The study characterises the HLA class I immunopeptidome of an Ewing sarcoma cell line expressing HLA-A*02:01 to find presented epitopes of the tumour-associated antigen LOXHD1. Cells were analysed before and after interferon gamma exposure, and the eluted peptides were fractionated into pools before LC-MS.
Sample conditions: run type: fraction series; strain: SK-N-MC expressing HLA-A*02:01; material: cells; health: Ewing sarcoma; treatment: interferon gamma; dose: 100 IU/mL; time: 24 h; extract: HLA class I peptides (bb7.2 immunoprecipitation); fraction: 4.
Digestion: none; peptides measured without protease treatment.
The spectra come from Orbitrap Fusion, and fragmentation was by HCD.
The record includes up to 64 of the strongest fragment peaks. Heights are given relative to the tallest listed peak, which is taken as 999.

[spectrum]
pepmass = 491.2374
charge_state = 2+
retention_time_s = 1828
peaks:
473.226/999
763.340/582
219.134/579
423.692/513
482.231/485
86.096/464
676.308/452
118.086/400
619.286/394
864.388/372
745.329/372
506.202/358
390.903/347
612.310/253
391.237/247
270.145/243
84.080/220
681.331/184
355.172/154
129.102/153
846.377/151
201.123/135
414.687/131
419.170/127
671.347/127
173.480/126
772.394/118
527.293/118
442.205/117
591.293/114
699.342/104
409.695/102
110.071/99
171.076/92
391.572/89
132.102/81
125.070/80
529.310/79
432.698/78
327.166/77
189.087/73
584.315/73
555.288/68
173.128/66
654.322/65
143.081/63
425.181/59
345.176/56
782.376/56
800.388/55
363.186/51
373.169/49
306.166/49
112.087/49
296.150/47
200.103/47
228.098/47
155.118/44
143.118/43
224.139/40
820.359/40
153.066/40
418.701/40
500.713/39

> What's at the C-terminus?
Valine [V].

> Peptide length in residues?
Length: 9 residues.

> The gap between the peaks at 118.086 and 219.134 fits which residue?
The residue matching the gap of 101.048 is threonine (T), residue mass 101.048.

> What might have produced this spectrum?
RM[+15.9949]DSIGSTV
Confidence in the match: near certain
Runners-up: none

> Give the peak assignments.
* 118.086 = y1+
* 219.134 = y2+
* 306.166 = y3+
* 363.186 = y4+
* 419.170 = b3+
* 506.202 = b4+
* 619.286 = b5+
* 676.308 = b6+
* 763.340 = b7+
* 864.388 = b8+
* 432.698 = b8++
* 201.123 = y2-H2O+
* 345.176 = y4-H2O+
* 355.172 = b3-CH4SO+
* 442.205 = b4-CH4SO+
* 555.288 = b5-CH4SO+
* 612.310 = b6-CH4SO+
* 699.342 = b7-CH4SO+
* 745.329 = b7-H2O+
* 373.169 = b7-H2O++
* 800.388 = b8-CH4SO+
* 846.377 = b8-H2O+
* 423.692 = b8-H2O++
* 591.293 = a5+
* 482.231 = parent-H2O++
* 171.076 = internal ST-H2O
* 189.087 = internal ST
* 86.096 = imm. L/I
* 112.087 = imm. R-NH3